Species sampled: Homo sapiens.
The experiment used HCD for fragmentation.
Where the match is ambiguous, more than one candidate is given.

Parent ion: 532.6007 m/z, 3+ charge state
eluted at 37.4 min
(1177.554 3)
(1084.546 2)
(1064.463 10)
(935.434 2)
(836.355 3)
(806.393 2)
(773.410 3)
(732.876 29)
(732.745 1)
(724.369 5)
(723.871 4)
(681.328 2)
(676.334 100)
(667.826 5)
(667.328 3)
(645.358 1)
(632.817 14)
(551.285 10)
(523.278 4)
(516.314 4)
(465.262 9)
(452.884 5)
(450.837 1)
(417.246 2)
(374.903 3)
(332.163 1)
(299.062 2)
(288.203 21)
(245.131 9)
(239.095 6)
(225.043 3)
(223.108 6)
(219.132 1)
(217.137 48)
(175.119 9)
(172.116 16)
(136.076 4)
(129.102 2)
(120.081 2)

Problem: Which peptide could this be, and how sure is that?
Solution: {"MLSYGDRQEVEIR": 0.99}

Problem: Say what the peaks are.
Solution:
136.076  Y immonium
175.119  y1
217.137  a2
245.131  b2
288.203  y2
332.163  b3
417.246  y3
465.262  y7++
516.314  y4
551.285  y9++
632.817  y10++
645.358  y5
667.328  y11-H2O++
667.826  y11-NH3++
676.334  y11++
723.871  y12-H2O++
724.369  y12-NH3++
732.876  y12++
773.410  y6
1084.546  y9-NH3

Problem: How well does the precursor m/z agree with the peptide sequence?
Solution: theoretical_mz=532.5997; error=+1.8 ppm.

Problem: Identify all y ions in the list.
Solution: y1, y2, y3, y4, y5, y6, y7, y9, y10, y11 and y12.